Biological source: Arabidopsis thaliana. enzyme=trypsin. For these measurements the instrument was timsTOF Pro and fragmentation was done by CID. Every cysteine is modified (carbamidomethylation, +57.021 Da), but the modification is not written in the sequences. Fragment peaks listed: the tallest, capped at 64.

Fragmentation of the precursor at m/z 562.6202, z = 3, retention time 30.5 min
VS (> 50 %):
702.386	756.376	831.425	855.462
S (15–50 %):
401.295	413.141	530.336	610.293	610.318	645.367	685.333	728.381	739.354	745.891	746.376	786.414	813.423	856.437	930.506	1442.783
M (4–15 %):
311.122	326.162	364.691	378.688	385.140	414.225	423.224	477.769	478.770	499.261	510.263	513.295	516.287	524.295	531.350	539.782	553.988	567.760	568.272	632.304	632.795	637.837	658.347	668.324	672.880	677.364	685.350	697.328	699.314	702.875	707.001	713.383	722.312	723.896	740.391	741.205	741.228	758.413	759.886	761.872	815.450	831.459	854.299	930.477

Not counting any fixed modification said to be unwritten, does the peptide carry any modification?
Yes (deamidation on N11).

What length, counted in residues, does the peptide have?
15 amino acid residues.

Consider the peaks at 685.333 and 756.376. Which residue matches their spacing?
The separation is 71.043, consistent with alanine (A) at residue mass 71.037.

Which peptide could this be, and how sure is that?
NEGRDLAVEGN[Deamidated]EIIR, high

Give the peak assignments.
- 401.295: y3+
- 530.336: y4+
- 645.367: y5+
- 702.386: y6+
- 831.425: y7+
- 930.477: y8+
- 1442.783: y13+
- 786.414: y14++
- 685.333: b6+
- 756.376: b7+
- 378.688: b7++
- 513.295: y4-NH3+
- 685.350: y6-NH3+
- 813.423: y7-H2O+
- 713.383: y13-NH3++
- 739.354: b7-NH3+
- 728.381: a7+

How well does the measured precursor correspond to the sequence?
The m/z should be 562.6200 in theory, so the error is +0.4 ppm.

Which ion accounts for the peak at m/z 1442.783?
At m/z 1442.783 the ion is y13+, which denotes the last 13 residues (GRDLAVEGNEIIR), charge 1+.